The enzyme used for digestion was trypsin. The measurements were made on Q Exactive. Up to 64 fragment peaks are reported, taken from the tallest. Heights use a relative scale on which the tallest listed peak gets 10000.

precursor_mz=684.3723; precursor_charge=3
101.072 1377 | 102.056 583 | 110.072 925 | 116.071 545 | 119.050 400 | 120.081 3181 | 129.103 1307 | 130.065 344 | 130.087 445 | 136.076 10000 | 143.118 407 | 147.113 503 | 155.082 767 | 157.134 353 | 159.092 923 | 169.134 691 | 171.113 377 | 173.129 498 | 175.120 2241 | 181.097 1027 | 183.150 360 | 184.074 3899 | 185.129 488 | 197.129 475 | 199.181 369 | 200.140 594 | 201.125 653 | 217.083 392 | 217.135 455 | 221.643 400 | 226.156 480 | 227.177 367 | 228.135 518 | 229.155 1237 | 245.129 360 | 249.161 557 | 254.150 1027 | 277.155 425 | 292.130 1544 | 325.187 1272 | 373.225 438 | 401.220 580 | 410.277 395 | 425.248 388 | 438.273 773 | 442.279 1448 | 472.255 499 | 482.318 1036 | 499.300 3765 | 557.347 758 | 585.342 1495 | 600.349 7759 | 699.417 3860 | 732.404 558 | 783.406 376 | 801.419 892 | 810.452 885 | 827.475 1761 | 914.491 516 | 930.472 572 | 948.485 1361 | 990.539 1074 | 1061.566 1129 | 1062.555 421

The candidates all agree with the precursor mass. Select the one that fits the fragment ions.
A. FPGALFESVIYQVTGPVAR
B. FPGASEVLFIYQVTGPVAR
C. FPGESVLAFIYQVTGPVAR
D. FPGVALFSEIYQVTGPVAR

Choice D (FPGVALFSEIYQVTGPVAR).

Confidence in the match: 0.99
Fragment assignments:
imm Q	101.072
imm E	102.056
imm F	120.081
imm Y	136.076
internal VA-CO	143.118
internal PG	155.082
internal AL-CO	157.134
internal PV-CO	169.134
internal VA	171.113
internal VT-CO	173.129
y(1)	175.120
internal AL	185.129
internal PV	197.129
internal QV-CO	200.140
internal VT	201.125
internal SE	217.083
a(2)	217.135
y(4)++	221.643
internal QV	228.135
b(2)	245.129
internal IY-CO	249.161
internal PGV	254.150
internal IY	277.155
internal YQ	292.130
internal PGVA	325.187
a(4)	373.225
b(4)	401.220
y(4)-NH3	425.248
internal PGVAL	438.273
y(4)	442.279
b(5)	472.255
y(5)	499.300
a(6)	557.347
b(6)	585.342
y(6)	600.349
y(7)	699.417
b(7)	732.404
y(8)-NH3	810.452
y(8)	827.475
b(9)-H2O	930.472
b(9)	948.485
y(9)	990.539
b(10)	1061.566